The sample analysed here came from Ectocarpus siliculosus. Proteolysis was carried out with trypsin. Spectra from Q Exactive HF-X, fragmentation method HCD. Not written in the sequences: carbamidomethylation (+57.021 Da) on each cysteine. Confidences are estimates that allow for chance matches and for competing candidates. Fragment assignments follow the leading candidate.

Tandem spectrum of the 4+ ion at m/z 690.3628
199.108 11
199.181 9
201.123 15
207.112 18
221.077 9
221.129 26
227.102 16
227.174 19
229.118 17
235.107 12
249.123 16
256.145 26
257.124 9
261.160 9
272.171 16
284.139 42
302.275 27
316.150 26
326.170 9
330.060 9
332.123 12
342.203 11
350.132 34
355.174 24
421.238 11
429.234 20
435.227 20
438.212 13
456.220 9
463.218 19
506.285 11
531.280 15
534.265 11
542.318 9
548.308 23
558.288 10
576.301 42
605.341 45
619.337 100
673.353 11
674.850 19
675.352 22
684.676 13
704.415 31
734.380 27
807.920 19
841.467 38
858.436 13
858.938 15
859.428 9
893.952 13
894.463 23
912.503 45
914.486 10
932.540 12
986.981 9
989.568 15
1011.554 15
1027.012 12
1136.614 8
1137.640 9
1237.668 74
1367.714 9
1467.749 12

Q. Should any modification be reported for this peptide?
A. None to report.

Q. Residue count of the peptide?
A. Length: 24 residues.

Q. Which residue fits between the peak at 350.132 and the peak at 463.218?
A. The gap is 113.086, which matches leucine or isoleucine (L/I), residue mass 113.084.

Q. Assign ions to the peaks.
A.
199.108  internal-EP-CO
199.181  internal-LL-CO
201.123  internal-DL-CO
207.112  a2
221.129  internal-TF-CO
227.102  internal-EP
227.174  internal-LL
229.118  internal-DL
235.107  b2
249.123  internal-TF
256.145  internal-PW-CO
272.171  y2
284.139  internal-PW
316.150  internal-SDL
326.170  internal-PEV
332.123  b3-H2O
342.203  internal-DLL
350.132  b3
355.174  internal-PWA
421.238  y7++
429.234  internal-SDLL
435.227  y3
456.220  internal-PWAT
463.218  b4
506.285  y9++
534.265  internal-PEVAH
548.308  a5
558.288  b5-H2O
576.301  b5
605.341  y5
619.337  y11++
674.850  y12-H2O++
675.352  y12-NH3++
704.415  y6
734.380  y13++
807.920  y14++
841.467  y7
858.436  y15++
858.938  y15++ isotope
893.952  y16++
912.503  y8
986.981  y17++
1011.554  y9
1027.012  y18-NH3++
1237.668  y11
1467.749  y13

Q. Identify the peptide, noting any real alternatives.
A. FSDLLIPWATFTEPEVAHVGLYPR
P(correct): 0.99

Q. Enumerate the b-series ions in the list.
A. b2, b3, b4 and b5.